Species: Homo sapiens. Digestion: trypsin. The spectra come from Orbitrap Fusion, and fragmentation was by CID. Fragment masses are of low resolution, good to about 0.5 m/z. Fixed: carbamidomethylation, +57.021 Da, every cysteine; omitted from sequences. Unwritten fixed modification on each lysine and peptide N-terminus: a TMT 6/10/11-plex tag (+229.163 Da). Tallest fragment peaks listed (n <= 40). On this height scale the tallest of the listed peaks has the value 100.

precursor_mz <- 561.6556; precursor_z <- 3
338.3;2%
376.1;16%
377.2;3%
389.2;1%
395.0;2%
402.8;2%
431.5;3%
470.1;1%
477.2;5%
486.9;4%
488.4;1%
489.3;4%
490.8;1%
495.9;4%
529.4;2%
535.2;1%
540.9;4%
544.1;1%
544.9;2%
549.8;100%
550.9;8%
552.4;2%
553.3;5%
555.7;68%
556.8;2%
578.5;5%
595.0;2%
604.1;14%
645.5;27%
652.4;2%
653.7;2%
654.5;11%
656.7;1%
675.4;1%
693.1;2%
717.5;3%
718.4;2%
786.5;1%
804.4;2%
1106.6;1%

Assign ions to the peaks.
376.1 → y(1) +K
477.2 → y(2) +T
395.0 → b(5) 2+
604.1 → b(9) 2+
654.5 → b(10) 2+ +T
495.9 → y(7)-H2O 2+
645.5 → b(10)-H2O 2+
555.7 → precursor-H2O 3+
377.2 → y(1) isotope

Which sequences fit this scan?
YGQPLPGYTTK
Certainty: confident

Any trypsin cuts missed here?
Zero.